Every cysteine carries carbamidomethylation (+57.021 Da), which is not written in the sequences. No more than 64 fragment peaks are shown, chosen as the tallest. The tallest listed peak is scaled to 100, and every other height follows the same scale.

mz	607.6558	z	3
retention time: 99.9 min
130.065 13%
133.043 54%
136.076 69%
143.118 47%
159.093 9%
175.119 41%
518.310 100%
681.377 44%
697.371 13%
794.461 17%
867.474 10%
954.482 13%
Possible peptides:
  GIGPKDWLCLYPFVR [high, 90%]
Chemical formula: C87H129N21O20S; Cleavages seen: 5 of 14; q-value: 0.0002; Measured neutral mass: 1819.946 Da; Stretches of unproven order: G1-L8, P12-V14
Explained peaks:
mz,ion
175.119,y_1
518.310,y_4
681.377,y_5
794.461,y_6
954.482,y_7
867.474,b_8
143.118,a_2
133.043,C(cam) immonium
136.076,Y immonium
159.093,W immonium

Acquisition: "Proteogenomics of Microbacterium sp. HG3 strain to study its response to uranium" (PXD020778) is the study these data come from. Material from Microbacterium sp. was analysed. Protease used: trypsin. The experiment used Q Exactive HF as its mass spectrometer.